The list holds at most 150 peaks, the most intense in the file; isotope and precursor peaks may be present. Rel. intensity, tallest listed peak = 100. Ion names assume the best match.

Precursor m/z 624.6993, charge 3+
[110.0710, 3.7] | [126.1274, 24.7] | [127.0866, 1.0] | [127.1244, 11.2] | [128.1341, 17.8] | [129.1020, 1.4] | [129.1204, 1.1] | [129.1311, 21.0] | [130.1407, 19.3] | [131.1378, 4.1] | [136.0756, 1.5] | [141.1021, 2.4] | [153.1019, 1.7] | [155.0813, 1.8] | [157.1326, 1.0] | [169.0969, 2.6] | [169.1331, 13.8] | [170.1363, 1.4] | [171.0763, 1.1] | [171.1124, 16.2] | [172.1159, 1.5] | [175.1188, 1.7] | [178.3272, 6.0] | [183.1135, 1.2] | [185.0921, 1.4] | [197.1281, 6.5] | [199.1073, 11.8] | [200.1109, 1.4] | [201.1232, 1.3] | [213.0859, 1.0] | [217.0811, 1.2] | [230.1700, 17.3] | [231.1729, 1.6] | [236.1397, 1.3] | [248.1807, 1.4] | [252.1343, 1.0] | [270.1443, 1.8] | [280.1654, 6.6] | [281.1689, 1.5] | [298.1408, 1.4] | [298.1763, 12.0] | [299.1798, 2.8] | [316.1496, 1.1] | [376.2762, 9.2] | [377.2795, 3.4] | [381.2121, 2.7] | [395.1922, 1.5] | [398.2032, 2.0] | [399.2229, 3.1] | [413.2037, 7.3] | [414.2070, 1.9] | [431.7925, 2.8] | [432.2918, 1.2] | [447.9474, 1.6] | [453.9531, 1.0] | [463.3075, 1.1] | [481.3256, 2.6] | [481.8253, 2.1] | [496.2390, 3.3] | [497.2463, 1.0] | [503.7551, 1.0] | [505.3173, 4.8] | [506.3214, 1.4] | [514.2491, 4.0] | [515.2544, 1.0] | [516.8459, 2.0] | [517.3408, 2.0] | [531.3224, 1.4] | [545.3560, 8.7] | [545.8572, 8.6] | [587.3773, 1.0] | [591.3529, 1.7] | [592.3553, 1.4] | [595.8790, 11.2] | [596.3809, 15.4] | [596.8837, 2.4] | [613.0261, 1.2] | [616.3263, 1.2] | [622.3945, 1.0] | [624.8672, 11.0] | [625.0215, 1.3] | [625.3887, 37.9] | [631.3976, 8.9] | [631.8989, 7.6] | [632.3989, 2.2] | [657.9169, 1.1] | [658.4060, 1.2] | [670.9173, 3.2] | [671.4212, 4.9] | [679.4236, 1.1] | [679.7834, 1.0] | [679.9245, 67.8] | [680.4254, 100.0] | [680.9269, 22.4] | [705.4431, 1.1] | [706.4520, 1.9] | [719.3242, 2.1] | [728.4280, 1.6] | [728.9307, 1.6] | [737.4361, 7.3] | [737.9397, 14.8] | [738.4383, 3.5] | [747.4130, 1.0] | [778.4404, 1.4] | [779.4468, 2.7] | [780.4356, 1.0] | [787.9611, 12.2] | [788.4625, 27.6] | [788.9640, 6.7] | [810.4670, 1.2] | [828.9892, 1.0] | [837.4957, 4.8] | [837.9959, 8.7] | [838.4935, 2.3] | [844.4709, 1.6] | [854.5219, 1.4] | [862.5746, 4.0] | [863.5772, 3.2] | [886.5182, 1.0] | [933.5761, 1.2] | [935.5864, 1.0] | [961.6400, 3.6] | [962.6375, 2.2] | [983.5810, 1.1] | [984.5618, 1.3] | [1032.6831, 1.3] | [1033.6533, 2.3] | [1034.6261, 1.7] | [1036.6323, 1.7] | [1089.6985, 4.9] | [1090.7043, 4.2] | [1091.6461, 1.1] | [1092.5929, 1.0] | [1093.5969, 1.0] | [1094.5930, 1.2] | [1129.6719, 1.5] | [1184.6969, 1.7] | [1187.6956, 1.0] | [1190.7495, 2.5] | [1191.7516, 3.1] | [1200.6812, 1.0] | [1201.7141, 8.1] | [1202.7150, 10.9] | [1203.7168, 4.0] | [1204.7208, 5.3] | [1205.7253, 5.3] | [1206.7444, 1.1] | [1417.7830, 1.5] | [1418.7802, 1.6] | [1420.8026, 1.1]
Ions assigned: 376.2762 [y1 +K[TMT6plex]] | 505.3173 [y2 +E] | 862.5746 [y3 +K[TMT6plex]] | 431.7925 [y3++] | 961.6400 [y4 +V] | 481.3256 [y4++] | 1032.6831 [y5 +A] | 516.8459 [y5++] | 1089.6985 [y6 +G] | 545.3560 [y6++] | 1190.7495 [y7 +T] | 595.8790 [y7++] | 631.3976 [y8++ +A] | 679.9245 [y9++ +P] | 737.4361 [y10++ +D] | 787.9611 [y11++ +T] | 837.4957 [y12++ +V] | 199.1073 [b2 +TP] | 298.1763 [b3 +V] | 399.2229 [b4 +T] | 514.2491 [b5 +D] | 622.3945 [y8-H2O++] | 670.9173 [y9-H2O++] | 728.4280 [y10-H2O++] | 779.4468 [y11-NH3++] | 828.9892 [y12-NH3++] | 280.1654 [b3-H2O] | 381.2121 [b4-H2O] | 496.2390 [b5-H2O] | 171.1124 [a2] | 141.1021 [internal PA-CO] | 169.0969 [internal PA] | 169.1331 [internal PV-CO] | 183.1135 [internal VT-H2O] | 185.0921 [internal DP-CO] | 197.1281 [internal PV] | 201.1232 [internal VT] | 213.0859 [internal DP] | 217.0811 [internal TD] | 252.1343 [internal PAT-H2O] | 270.1443 [internal PAT] | 298.1408 [internal VTD-H2O] | 316.1496 [internal VTD] | 398.2032 [internal PATGA] | 413.2037 [internal PVTD] | 230.1700 [tag ion] | 126.1274 [reporter ion] | 127.1244 [reporter ion] | 128.1341 [reporter ion] | 129.1311 [reporter ion] | 130.1407 [reporter ion] | 131.1378 [reporter ion] | 170.1363 [internal PV-CO M+1] | 172.1159 [a2 M+1] | 200.1109 [b2 M+1] | 231.1729 [tag ion M+1] | 281.1689 [b3-H2O M+1] | 299.1798 [b3 M+1] | 377.2795 [y1 M+1] | 414.2070 [internal PVTD M+1] | 432.2918 [y3++ M+1] | 481.8253 [y4++ M+1] | 497.2463 [b5-H2O M+1] | 506.3214 [y2 M+1] | 515.2544 [b5 M+1] | 545.8572 [y6++ M+1] | 596.3809 [y7++ M+1] | 596.8837 [y7++ M+2] | 631.8989 [y8++ M+1] | 632.3989 [y8++ M+2] | 671.4212 [y9-H2O++ M+1] | 680.4254 [y9++ M+1] | 680.9269 [y9++ M+2] | 728.9307 [y10-H2O++ M+1] | 837.9959 [y12++ M+1] | 838.4935 [y12++ M+2] | 863.5772 [y3 M+1] | 962.6375 [y4 M+1] | 1090.7043 [y6 M+1] | 1191.7516 [y7 M+1]
Top hit: TPVTDPATGAVK[TMT6plex]EK[TMT6plex] [99%]
Molecular formula: C77[13C]8H144N18[15N]2O26 | Calculated monoisotopic mass: 1871.0770 Da | Bonds covered: 12 of 13 | Species: Homo sapiens | Stretches of unproven order: T1-P2

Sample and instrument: Origin (species): Homo sapiens. Sample conditions: material: cultured cells. The digesting enzyme was trypsin. MS instrument: Orbitrap Fusion Lumos | fragmentation: HCD.